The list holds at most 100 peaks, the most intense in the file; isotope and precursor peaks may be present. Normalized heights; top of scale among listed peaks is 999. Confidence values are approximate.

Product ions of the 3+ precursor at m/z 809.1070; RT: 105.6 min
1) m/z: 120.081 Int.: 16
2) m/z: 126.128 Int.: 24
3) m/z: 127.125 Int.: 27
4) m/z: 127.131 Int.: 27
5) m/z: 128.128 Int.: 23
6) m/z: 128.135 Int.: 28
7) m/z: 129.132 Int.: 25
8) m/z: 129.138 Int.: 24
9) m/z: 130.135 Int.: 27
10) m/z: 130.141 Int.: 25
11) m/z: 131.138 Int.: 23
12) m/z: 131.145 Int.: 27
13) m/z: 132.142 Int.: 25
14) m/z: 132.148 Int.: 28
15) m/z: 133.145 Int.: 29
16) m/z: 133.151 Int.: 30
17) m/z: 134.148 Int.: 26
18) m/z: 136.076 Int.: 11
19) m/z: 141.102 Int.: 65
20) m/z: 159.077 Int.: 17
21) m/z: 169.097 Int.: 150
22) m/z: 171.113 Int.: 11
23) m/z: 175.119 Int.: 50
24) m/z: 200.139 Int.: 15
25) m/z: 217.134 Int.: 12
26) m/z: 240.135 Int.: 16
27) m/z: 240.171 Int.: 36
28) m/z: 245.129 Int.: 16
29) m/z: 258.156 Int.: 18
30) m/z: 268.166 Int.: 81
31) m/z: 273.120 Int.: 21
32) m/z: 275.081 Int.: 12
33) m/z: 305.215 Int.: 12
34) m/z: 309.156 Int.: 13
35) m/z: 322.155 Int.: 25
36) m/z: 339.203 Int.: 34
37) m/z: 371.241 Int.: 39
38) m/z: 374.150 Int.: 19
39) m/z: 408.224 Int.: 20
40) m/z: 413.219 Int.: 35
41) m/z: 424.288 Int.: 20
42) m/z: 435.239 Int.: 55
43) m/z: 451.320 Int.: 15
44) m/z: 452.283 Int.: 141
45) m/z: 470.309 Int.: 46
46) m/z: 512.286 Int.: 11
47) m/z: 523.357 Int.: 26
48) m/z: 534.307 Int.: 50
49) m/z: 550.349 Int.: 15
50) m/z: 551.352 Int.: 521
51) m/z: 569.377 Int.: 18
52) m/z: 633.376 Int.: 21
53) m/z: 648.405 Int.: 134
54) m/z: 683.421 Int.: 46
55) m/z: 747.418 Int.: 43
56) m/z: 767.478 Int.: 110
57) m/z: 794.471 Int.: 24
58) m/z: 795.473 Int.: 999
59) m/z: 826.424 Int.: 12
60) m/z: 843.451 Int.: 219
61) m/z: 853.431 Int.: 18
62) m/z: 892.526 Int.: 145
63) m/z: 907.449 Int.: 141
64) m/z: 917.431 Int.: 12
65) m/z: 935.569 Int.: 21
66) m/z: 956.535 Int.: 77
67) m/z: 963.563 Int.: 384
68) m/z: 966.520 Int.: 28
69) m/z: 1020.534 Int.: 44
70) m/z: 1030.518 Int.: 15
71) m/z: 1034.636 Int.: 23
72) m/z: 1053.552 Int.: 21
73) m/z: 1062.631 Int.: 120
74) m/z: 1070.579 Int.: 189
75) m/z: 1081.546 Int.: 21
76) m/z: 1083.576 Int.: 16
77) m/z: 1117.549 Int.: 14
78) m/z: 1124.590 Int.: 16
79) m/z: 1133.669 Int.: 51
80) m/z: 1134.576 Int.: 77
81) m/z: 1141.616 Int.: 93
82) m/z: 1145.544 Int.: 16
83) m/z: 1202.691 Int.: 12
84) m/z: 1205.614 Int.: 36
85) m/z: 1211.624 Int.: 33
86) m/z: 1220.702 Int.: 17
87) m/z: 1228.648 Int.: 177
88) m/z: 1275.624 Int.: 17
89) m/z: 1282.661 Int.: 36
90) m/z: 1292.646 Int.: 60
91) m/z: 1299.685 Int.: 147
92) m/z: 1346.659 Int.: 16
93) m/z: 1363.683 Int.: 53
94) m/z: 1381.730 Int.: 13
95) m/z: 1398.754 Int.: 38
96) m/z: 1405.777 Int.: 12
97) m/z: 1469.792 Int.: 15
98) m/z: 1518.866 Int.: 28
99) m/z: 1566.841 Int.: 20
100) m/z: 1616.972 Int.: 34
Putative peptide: (tmtpro)-FVPFPAVASANIC(cam)NVVLM(ox)R (near certain)
Formula: C104[13C]7H178N26[15N]2O28S2; Calculated mass: 2424.2982 Da; Error: +0.4 ppm; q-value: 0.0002; Source protein: Sideroflexin-5 (Sfxn5, Q8CFD0); Residues: 204-222; Taxon: Rattus norvegicus; Precursor neutral mass: 2424.299 Da
Peak annotations: [(120.081, "imm. F"), (126.128, "reporter"), (127.125, "reporter"), (127.131, "reporter"), (128.128, "reporter"), (128.135, "reporter"), (129.132, "reporter"), (129.138, "reporter"), (130.135, "reporter"), (130.141, "reporter"), (131.138, "reporter"), (131.145, "reporter"), (132.142, "reporter"), (132.148, "reporter"), (133.145, "reporter"), (133.151, "reporter"), (134.148, "reporter"), (141.102, "int(PA-CO)"), (159.077, "int(AS)"), (169.097, "int(PA)"), (171.113, "int(AV)"), (175.119, "y1"), (217.134, "int(PF-CO)"), (245.129, "int(PF)"), (258.156, "y2-CH4SO"), (268.166, "int(PAV)"), (273.120, "int(SAN)"), (275.081, "int(C(cam)N)"), (305.215, "cleaved tag"), (322.155, "y2"), (339.203, "int(PAVA)"), (371.241, "y3-CH4SO"), (374.150, "int(C(cam)NV)"), (413.219, "int(PFPA)"), (424.288, "a1"), (435.239, "y3"), (452.283, "b1"), (470.309, "y4-CH4SO"), (512.286, "int(PFPAV)"), (523.357, "a2"), (534.307, "y4"), (551.352, "b2"), (569.377, "y5-CH4SO"), (633.376, "y5"), (648.405, "b3"), (683.421, "y6-CH4SO"), (747.418, "y6"), (767.478, "a4"), (795.473, "b4"), (843.451, "y7-CH4SO"), (892.526, "b5"), (907.449, "y7"), (935.569, "a6"), (956.535, "y8-CH4SO"), (963.563, "b6"), (1020.534, "y8"), (1034.636, "a7"), (1062.631, "b7"), (1070.579, "y9-CH4SO"), (1117.549, "y9-NH3"), (1133.669, "b8"), (1134.576, "y9"), (1141.616, "y10-CH4SO"), (1202.691, "b9-H2O"), (1205.614, "y10"), (1220.702, "b9"), (1228.648, "y11-CH4SO"), (1275.624, "y11-NH3"), (1292.646, "y11"), (1299.685, "y12-CH4SO"), (1346.659, "y12-NH3"), (1363.683, "y12"), (1398.754, "y13-CH4SO"), (1405.777, "b11"), (1469.792, "y14-CH4SO"), (1518.866, "b12"), (1566.841, "y15-CH4SO")]

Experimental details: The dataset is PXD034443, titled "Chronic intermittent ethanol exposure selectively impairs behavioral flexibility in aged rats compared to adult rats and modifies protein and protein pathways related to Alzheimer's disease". Taxon: Rattus norvegicus. Sample details: material: hippocampus; time: young adult (8 weeks old at start); tmt mix: ethanol gavage and water gavage rats; fraction: 3. Proteins were digested with trypsin. Tandem mass spectra were obtained on Q Exactive HF.